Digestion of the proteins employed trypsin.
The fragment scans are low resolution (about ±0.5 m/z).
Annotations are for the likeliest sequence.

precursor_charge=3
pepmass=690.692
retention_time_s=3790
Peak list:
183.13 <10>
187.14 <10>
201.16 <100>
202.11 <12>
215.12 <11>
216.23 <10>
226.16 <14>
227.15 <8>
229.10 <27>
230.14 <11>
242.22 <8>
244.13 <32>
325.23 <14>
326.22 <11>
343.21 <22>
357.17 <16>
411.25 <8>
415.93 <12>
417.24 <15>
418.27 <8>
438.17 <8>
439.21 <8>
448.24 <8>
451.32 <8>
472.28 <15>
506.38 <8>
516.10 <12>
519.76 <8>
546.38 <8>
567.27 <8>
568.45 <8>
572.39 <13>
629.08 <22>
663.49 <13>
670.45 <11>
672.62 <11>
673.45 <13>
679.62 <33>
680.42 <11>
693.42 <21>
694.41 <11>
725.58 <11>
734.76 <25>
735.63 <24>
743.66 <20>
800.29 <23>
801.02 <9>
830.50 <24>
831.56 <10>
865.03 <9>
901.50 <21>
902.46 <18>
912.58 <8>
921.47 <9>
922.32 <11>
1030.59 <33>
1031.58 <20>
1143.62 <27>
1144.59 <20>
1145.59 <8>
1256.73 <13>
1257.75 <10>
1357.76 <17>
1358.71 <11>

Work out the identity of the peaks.
  201.16 a2
  229.10 b2
  325.23 b3-H2O
  343.21 b3
  415.93 y6++
  417.24 y3
  451.32 y7++
  472.28 b4
  516.10 y8++
  546.38 y4
  567.27 b5-H2O
  572.39 y9++
  629.08 y10++
  670.45 y11-H2O++
  679.62 y11++
  693.42 y5
  694.41 y5 M+1
  743.66 y12++
  800.29 y13++
  830.50 y6
  831.56 y6 M+1
  901.50 y7
  921.47 y15++
  1030.59 y8
  1031.58 y8 M+1
  1143.62 y9
  1144.59 y9 M+1
  1256.73 y10
  1257.75 y10 M+1
  1357.76 y11
  1358.71 y11 M+1

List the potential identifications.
{"DLNELQTLIEAHFENRK": 0.99}

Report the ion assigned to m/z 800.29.
m/z 800.29 = y13++; the last 13 residues (LQTLIEAHFENRK), charge 2+.

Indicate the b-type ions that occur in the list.
b2, b3 and b4.

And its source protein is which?
Troponin T, cardiac muscle (Tnnt2, P50752), residues 111 to 127.

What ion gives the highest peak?
The peak at m/z 201.16 is the ion a2, which here means the first 2 residues (DL), charge 1+, minus CO.